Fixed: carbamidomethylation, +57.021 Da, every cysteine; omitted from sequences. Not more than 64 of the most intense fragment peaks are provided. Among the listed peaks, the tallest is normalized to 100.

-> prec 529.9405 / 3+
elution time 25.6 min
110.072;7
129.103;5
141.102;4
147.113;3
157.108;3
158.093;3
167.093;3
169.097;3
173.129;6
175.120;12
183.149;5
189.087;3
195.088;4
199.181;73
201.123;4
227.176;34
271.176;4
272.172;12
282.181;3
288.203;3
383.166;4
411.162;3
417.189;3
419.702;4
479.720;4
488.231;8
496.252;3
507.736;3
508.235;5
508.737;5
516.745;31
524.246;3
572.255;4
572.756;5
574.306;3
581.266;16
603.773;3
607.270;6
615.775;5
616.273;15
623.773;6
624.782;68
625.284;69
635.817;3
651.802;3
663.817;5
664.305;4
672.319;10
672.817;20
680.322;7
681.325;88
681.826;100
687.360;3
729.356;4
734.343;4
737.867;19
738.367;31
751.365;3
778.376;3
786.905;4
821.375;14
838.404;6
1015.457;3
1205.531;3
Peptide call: LLLSEGHSCYRPR (99%)
Calculated mass: 1586.7987 Da; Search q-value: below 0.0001; From protein: 40S ribosomal protein S6 (FUG_LOCUS541992, A0A4U9F5B6); Organism: Gibberella zeae; Order taken from the database: C9-R11
What each peak is: {"175.120": "y1", "272.172": "y2", "751.365": "y5", "838.404": "y6", "419.702": "y6^2", "488.231": "y7^2", "516.745": "y8^2", "581.266": "y9^2", "624.782": "y10^2", "681.325": "y11^2", "737.867": "y12^2", "227.176": "b2", "157.108": "y1-H2O", "158.093": "y1-NH3", "574.306": "y4-NH3", "734.343": "y5-NH3", "821.375": "y6-NH3", "479.720": "y7-NH3^2", "1015.457": "y8-NH3", "507.736": "y8-H2O^2", "508.235": "y8-NH3^2", "572.255": "y9-H2O^2", "572.756": "y9-NH3^2", "615.775": "y10-H2O^2", "616.273": "y10-NH3^2", "672.319": "y11-H2O^2", "672.817": "y11-NH3^2", "729.356": "y12-NH3^2", "199.181": "a2", "167.093": "internal-GH-CO", "173.129": "internal-LS-CO", "195.088": "internal-GH", "201.123": "internal-LS", "411.162": "internal-SEGH", "110.072": "immonium H", "508.737": "y8-NH3^2+i", "625.284": "y10^2+i", "681.826": "y11^2+i", "738.367": "y12^2+i"}

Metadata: Species: Fusarium graminearum. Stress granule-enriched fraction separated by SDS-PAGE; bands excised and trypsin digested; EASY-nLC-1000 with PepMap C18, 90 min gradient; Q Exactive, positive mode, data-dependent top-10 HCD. Sample conditions: extract: stress granule-enriched fraction. The proteins underwent trypsin digestion. Instrument: Q Exactive.